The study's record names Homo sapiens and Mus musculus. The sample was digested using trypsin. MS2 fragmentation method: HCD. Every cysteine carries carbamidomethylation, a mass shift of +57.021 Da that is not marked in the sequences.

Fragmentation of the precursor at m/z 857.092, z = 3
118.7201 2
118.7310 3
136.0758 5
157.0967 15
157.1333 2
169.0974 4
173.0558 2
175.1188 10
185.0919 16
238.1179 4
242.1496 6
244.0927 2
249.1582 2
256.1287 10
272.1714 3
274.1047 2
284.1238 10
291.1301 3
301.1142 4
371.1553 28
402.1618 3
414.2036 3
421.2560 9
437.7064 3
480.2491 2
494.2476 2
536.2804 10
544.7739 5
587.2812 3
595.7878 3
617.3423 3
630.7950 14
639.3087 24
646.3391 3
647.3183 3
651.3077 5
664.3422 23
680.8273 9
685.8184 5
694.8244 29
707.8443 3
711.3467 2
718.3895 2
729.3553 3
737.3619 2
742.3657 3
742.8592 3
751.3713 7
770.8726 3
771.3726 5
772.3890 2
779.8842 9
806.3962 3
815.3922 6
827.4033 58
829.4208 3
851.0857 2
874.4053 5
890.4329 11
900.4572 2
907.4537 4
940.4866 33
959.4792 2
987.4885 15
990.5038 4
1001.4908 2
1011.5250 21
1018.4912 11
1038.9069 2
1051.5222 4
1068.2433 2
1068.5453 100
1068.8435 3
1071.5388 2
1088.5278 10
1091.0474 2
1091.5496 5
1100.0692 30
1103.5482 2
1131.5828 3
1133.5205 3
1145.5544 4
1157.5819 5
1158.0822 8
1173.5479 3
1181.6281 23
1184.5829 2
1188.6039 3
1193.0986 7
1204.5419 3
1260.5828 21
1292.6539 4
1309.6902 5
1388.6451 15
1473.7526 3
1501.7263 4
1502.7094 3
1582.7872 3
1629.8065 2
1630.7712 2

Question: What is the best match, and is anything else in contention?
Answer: SPADPSRYITGDQLGALYQDFVR (confident)

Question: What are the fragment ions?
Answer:
  175.1188 y1
  421.2560 y3
  536.2804 y4
  664.3422 y5
  827.4033 y6
  414.2036 y6^2
  940.4866 y7
  1011.5250 y8
  1068.5453 y9
  1181.6281 y10
  1309.6902 y11
  1582.7872 y14
  1100.0692 y19^2
  1157.5819 y20^2
  1193.0986 y21^2
  185.0919 b2
  256.1287 b3
  371.1553 b4
  711.3467 b7
  874.4053 b8
  437.7064 b8^2
  987.4885 b9
  494.2476 b9^2
  1088.5278 b10
  544.7739 b10^2
  1145.5544 b11
  1260.5828 b12
  630.7950 b12^2
  1388.6451 b13
  694.8244 b13^2
  1501.7263 b14
  751.3713 b14^2
  779.8842 b15^2
  815.3922 b16^2
  647.3183 y5-NH3
  1292.6539 y11-NH3
  1091.0474 y19-H2O^2
  1091.5496 y19-NH3^2
  1184.5829 y21-NH3^2
  238.1179 b3-H2O
  685.8184 b13-H2O^2
  742.3657 b14-H2O^2
  742.8592 b14-NH3^2
  770.8726 b15-H2O^2
  771.3726 b15-NH3^2
  806.3962 b16-H2O^2
  157.0967 a2
  851.0857 p-H2O^3
  169.0974 internal PA
  173.0558 internal GD
  242.1496 internal QL
  244.0927 internal DQ
  274.1047 internal TGD
  284.1238 internal PAD
  301.1142 internal GDQ
  402.1618 internal TGDQ
  617.3423 internal PSRYI
  718.3895 internal PSRYIT
  136.0758 imm. Y
  1158.0822 y20^2 13C

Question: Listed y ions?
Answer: y1, y3, y4, y5, y6, y7, y8, y9, y10, y11, y14, y19, y20 and y21.

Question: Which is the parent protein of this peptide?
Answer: Gamma-enolase (Eno2, P17183, Mus musculus), residues 263 to 285.

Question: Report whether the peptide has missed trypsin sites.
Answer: 1, located after R7.